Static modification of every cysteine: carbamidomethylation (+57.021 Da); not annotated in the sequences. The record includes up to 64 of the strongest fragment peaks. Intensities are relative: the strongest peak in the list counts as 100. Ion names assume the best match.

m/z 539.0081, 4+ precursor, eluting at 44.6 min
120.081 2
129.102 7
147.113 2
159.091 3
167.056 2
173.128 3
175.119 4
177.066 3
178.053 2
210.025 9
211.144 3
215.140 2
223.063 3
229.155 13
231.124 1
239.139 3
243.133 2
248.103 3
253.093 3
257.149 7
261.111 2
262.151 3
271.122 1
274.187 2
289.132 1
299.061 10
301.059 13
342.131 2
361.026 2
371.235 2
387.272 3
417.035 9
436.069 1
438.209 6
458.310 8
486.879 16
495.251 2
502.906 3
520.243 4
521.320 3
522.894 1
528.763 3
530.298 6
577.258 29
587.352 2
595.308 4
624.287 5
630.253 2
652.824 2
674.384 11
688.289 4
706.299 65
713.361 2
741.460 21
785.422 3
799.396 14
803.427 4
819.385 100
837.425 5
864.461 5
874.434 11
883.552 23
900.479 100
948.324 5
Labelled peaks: y1 at 175.119, y2 at 274.187, y3 at 387.272, y4 at 458.310, y5 at 587.352, y6 at 674.384, y7 at 803.427, y8 at 900.479, b4 at 438.209, b5 at 624.287, b13³⁺ at 522.894, y7-H2O at 785.422, internal PED at 342.131, internal PEDCK at 630.253, imm W at 159.091
Call: GKHDWPEDCKPESEALVR
Estimated confidence: near certain
Modified residues: only the fixed ones; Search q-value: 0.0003; Organism: Chlamydomonas reinhardtii; Measured neutral mass: 2152.003 Da

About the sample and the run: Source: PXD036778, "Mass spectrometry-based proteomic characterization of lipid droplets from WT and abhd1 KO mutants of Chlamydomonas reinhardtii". The sample was taken from Chlamydomonas reinhardtii. Experimental condition: material: isolated lipid droplets; treatment: nitrogen starvation; genotype: wild type. The proteins underwent trypsin digestion. The instrument was Q Exactive HF.